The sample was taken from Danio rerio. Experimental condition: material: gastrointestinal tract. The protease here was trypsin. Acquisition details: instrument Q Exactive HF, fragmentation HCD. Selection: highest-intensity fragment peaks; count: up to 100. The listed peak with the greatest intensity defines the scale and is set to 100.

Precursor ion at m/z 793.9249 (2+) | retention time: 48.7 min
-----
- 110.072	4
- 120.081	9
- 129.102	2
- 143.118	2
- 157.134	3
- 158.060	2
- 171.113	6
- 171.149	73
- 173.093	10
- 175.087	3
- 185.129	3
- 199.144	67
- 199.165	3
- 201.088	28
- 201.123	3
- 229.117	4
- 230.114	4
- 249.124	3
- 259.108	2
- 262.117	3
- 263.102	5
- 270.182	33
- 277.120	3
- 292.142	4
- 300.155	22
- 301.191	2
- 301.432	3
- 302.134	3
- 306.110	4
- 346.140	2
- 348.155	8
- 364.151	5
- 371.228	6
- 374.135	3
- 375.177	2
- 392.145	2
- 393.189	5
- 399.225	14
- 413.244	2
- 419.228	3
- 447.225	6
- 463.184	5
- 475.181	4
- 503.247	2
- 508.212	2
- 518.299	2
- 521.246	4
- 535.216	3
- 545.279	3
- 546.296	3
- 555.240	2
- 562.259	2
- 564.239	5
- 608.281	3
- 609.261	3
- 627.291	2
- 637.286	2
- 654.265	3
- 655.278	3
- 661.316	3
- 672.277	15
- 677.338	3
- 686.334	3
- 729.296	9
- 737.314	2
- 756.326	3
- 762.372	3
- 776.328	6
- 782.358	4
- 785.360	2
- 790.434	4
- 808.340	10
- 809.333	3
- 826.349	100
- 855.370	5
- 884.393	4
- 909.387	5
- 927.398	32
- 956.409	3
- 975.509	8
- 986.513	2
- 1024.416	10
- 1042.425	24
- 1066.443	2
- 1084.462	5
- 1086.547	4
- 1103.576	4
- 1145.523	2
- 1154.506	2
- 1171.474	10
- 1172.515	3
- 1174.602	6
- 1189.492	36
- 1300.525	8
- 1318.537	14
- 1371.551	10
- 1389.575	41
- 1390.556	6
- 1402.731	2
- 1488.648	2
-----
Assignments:
300.155 → b3
975.509 → y10
1174.602 → y12
790.434 → y8
1086.547 → y11-NH3
1103.576 → y11
157.134 → a2
185.129 → b2
677.338 → y7
129.102 → y1-H2O
1402.731 → y14
413.244 → b4
Candidates, best first: {"AIDLAQGQLGSSAIDK": 0.90}
Elemental formula: C67H115N19O25; Mass error: +2.6 ppm; Bond coverage: 7 of 15; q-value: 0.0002; Source protein: Glutamine--tRNA ligase (qars1, A0AB13AB14); Position in protein: 34-49; Residues the ladder does not order: A1-I2, G7-Q8, G10-K16